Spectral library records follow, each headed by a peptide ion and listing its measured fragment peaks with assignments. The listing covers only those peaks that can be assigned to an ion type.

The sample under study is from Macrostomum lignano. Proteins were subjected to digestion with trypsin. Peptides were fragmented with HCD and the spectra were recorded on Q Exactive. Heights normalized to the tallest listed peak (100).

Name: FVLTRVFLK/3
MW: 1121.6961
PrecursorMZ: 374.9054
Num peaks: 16
120.081 100 imm F
129.102 14 y1-H2O
130.086 16 y1-NH3
147.113 15 y1
219.149 23 a2
247.144 3 b2
260.197 4 y2
371.240 3 int. LTR
438.786 13 y7++
470.308 4 int. VLTR
488.321 4 y8++
589.382 5 a5
617.376 12 b5
716.446 4 b6
763.484 6 y6
876.566 2 y7
Assignment confidence: almost certain

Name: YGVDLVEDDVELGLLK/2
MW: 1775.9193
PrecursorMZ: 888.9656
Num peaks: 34
129.102 36 y1-H2O
130.087 11 y1-NH3
136.076 100 imm Y
143.117 12 int. LG-CO
147.113 29 y1
171.113 16 int. LG
193.097 43 a2
201.123 18 int. DL-CO
213.159 15 int. LV
215.103 11 int. VD
221.092 99 b2
229.118 43 int. DL
260.196 17 y2
272.124 52 int. GVD
284.197 7 int. LGL
320.160 19 b3
328.186 30 int. VDL
373.280 12 y3
385.207 25 int. GVDL
430.302 57 y4
435.187 73 b4
459.171 14 int. VEDD
520.275 35 a5
543.387 56 y5
548.271 29 b5
672.427 18 y6
771.496 20 y7
886.520 18 y8
1001.549 34 y9
1112.579 12 y10-H2O
1130.593 84 y10
1229.660 73 y11
1342.736 20 y12
1457.772 38 y13
Assignment confidence: almost certain

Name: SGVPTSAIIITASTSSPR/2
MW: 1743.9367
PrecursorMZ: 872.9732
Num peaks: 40
145.061 4 b2
171.113 20 int. PT-CO
175.119 5 y1
181.097 13 int. PT-H2O
199.108 34 int. PT
216.134 6 a3
244.129 10 b3
255.145 9 y2-NH3
268.129 27 int. PTS-H2O
272.159 6 int. SAI
272.171 8 y2
286.140 16 int. PTS
357.176 59 int. PTSA
359.203 10 y3
373.206 3 int. TSAI
385.244 6 int. SAII
442.229 3 b5
446.236 5 y4
470.261 50 int. PTSAI
529.262 3 b6
547.284 10 y5
572.305 5 a7
582.288 10 b7-H2O
583.344 28 int. PTSAII
600.298 10 b7
634.315 25 y6
685.387 5 a8
695.371 4 b8-H2O
705.352 34 y7
713.382 9 b8
751.413 7 y15++
806.399 75 y8
826.466 4 b9
919.483 91 y9
1032.567 100 y10
1145.651 55 y11
1216.688 25 y12
1303.720 28 y13
1404.769 13 y14
1501.822 25 y15
Assignment confidence: almost certain

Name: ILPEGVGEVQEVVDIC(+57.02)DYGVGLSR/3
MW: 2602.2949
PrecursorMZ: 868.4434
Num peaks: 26
101.072 39 imm Q
102.056 17 imm E
133.043 12 imm C(cam)
136.076 55 imm Y
175.119 16 y1
199.181 71 a2
227.176 48 b2
262.152 13 y2
284.124 18 int. PEG
343.162 15 int. EGVG
357.177 15 int. EVQ
375.233 13 y3
383.194 18 int. PEGV
432.256 79 y4
531.324 13 y5
569.259 17 int. PEGVGE
588.346 59 y6
609.362 17 b6
668.325 14 y12-H2O++
751.412 79 y7
866.436 69 y8
1026.469 100 y9
1139.545 15 y10
1151.603 13 b11
1254.580 68 y11
1353.643 22 y12
Assignment confidence: almost certain

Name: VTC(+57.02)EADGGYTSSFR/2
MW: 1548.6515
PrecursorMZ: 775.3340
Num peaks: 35
102.056 4 imm E
133.043 60 imm C(cam)
136.076 7 imm Y
173.129 31 a2
175.119 24 y1
183.113 8 b2-H2O
201.123 22 b2
234.091 3 int. TC(+57.02)-CO
244.075 4 int. TC(+57.02)-H2O
262.086 53 int. TC(+57.02)
272.070 7 int. C(+57.02)E-H2O
290.081 51 int. C(+57.02)E
322.188 5 y2
343.144 38 b3-H2O
361.118 29 int. C(+57.02)EA
361.155 3 b3
391.130 15 int. TC(+57.02)E
409.220 11 y3
462.165 9 int. TC(+57.02)EA
476.144 15 int. C(+57.02)EAD
490.198 3 b4
496.251 20 y4
597.300 26 y5
666.272 4 y12-H2O++
675.275 7 y12++
760.365 14 y6
817.386 22 y7
874.406 100 y8
971.421 7 y9-H2O
989.435 88 y9
1042.463 3 y10-H2O
1060.471 97 y10
1171.505 8 y11-H2O
1189.512 47 y11
1349.547 26 y12
Assignment confidence: almost certain

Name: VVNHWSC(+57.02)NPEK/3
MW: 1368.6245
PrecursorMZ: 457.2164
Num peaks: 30
102.056 5 imm E
110.072 88 imm H
129.103 48 y1-H2O
130.087 32 y1-NH3
133.043 21 imm C(cam)
147.113 48 y1
159.092 21 imm W
171.149 100 a2
187.108 5 y3++
199.108 17 int. PE-CO
199.144 13 b2
224.115 13 int. NH-CO
227.103 32 int. PE
252.109 66 int. NH
258.145 13 y2-H2O
276.155 9 y2
324.145 14 y5++
351.178 29 int. VNH
373.208 66 y3
438.189 13 int. NHW
487.251 11 y4
529.230 40 y8++
577.737 14 y9-NH3++
586.252 24 y9++
627.276 10 y10-NH3++
635.786 18 y10++
647.282 11 y5
734.316 55 y6
920.395 72 y7
1057.453 5 y8
Assignment confidence: almost certain